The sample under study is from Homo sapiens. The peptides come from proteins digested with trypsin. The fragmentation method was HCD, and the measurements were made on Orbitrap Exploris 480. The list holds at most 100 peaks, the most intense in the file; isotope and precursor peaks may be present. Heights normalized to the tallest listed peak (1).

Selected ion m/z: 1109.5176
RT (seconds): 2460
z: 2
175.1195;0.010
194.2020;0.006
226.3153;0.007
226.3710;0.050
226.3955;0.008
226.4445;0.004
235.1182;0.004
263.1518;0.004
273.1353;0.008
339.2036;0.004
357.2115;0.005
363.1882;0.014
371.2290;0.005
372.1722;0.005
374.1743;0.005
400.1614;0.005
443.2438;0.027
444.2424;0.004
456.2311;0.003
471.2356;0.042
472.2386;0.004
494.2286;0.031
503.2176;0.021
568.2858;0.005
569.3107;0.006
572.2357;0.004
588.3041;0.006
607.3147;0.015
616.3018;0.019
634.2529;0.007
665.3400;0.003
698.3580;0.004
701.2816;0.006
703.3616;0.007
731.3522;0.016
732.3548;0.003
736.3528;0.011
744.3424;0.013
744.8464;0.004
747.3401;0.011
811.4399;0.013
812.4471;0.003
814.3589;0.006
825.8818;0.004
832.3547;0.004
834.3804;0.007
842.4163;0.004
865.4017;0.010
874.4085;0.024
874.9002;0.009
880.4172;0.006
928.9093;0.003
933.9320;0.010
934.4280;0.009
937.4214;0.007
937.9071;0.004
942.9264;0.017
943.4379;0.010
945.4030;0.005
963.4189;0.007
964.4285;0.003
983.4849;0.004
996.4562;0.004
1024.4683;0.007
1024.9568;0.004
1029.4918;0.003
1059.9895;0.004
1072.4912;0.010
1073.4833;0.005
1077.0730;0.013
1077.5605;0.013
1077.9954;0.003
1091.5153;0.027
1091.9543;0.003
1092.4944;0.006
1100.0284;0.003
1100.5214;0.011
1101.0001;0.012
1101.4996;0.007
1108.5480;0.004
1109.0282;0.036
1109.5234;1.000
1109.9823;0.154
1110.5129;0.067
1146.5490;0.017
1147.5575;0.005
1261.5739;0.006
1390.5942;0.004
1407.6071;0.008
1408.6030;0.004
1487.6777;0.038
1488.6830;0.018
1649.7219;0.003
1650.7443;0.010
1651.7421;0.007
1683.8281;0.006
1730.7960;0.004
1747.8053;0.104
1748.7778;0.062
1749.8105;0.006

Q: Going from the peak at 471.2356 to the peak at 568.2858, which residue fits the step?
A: The observed gap, 97.0502, agrees with the residue mass of proline (P), 97.0528.

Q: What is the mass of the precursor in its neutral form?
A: 2217.021 Da, obtained as 2 × (m/z − 1.00728).

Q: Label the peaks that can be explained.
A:
y1	175.12
y4	456.23
y5	569.31
y6	698.36
y7	811.44
y9	983.48
y10	1146.55
y11	1261.57
y13	1487.68
y13(2+)	744.34
y14	1650.74
y14(2+)	825.88
y15	1747.81
y15(2+)	874.41
y16(2+)	942.93
y17(2+)	1024.47
y18(2+)	1059.99
b4	471.24
b5	568.29
b6	731.35
b9	1072.49
b12	1407.61
b14	1649.72
y15-NH3	1730.80
y15-H2O(2+)	865.40
y16-H2O(2+)	933.93
a4	443.24
a6	703.36
precursor-H2O(2+)	1100.52
precursor-NH3(2+)	1101.00
int. HP	235.12
b4 iso1	472.24
b6 iso1	732.35
y13(2+) iso1	744.85
y7 iso1	812.45
y16-H2O(2+) iso1	934.43
precursor-NH3(2+) iso1	1101.50
y10 iso1	1147.56
b12 iso1	1408.60
y13 iso1	1488.68
y14 iso1	1651.74

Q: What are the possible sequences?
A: VAYHPYPEDYGDIEIGSHR (0.99)

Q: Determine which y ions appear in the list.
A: y1, y4, y5, y6, y7, y9, y10, y11, y13, y14, y15, y16, y17 and y18.

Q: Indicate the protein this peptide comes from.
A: Insulin receptor substrate 2 (IRS2, Q9Y4H2), residues 623 to 641.